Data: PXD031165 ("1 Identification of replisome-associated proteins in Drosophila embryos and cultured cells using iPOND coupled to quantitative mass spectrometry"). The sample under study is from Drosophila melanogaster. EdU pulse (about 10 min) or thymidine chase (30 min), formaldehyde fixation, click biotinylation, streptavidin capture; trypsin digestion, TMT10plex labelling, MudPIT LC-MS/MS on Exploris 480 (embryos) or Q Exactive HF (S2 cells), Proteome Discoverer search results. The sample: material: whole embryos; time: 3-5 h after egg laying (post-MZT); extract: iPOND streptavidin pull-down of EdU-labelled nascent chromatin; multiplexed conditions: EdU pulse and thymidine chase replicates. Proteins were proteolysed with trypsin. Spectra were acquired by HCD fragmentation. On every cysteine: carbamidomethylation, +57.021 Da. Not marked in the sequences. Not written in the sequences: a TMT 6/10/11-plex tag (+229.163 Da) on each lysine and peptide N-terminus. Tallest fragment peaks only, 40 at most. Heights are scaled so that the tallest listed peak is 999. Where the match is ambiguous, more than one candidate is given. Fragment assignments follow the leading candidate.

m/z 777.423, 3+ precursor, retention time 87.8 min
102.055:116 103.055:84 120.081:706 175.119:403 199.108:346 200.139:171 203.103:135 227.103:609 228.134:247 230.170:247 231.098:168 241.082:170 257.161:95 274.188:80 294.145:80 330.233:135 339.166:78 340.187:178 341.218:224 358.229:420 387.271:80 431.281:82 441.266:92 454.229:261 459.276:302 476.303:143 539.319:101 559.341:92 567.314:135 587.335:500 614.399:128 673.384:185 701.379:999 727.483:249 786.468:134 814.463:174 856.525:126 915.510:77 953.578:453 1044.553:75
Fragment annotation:
175.119: y1 +R
274.188: y2 +V
387.271: y3 +L
614.399: y5 +NL
727.483: y6 +I
856.525: y7 +E
953.578: y8 +P
358.229: b1 +Q
459.276: b2 +T
587.335: b3 +Q
701.379: b4 +N
814.463: b5 +I
915.510: b6 +T
1044.553: b7 +E
257.161: y2-NH3
441.266: b2-H2O
330.233: a1
431.281: a2
559.341: a3
673.384: a4
786.468: a5
199.108: int. PE-CO
200.139: int. NI-CO
203.103: int. TE-CO
227.103: int. PE
228.134: int. NI
231.098: int. TE
340.187: int. PEI
341.218: int. INL
454.229: int. PEIN
567.314: int. PEINL
102.055: imm. E
120.081: imm. F
230.170: intact tag
Interpretation: QTQNITEEGFPEINLLVR
Certainty: firm
Other candidates: none
Mods: only the fixed ones
Molecular formula: C100[13C]4H169N26[15N]O33
Matched intensity: 93%
Cleavages seen: 14 of 17
From protein: FACT complex subunit spt16 (dre4, Q8IRG6)
Taxon: Drosophila melanogaster
Residues the ladder does not order: E8-F10, N14-L15